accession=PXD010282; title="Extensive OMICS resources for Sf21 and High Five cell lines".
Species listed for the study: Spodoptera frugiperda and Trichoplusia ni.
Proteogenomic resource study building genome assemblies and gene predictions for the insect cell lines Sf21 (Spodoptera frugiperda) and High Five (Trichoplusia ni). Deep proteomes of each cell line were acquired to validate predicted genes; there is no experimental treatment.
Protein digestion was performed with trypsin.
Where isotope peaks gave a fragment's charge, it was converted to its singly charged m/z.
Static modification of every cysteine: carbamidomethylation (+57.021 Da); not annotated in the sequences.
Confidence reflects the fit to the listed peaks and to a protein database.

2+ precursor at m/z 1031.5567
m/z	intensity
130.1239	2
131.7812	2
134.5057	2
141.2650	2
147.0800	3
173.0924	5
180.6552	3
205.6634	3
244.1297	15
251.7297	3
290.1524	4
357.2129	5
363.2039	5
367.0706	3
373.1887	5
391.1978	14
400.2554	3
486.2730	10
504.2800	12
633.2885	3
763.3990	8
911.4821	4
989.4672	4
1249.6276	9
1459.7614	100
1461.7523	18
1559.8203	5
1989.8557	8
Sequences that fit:
  TAAFLVPILNQMYEAGPVK 90%
PTMs: none; Monoisotopic mass: 2061.0969 Da; Intensity explained: 74%; Bond coverage: 8 of 18; Order not fixed by the main ion series: T1-A2, P7-I8, L9-M12, Y13-A15, G16-K19
Fragment ions: b2 = 173.0924, b3 = 244.1297, int(AAF) = 290.1524, a4 = 363.2039, b4-H2O = 373.1887, b4 = 391.1978, y4 = 400.2554, b5-H2O = 486.2730, b5 = 504.2800, y7 = 763.3990, y11 = 1249.6276, y13 = 1459.7614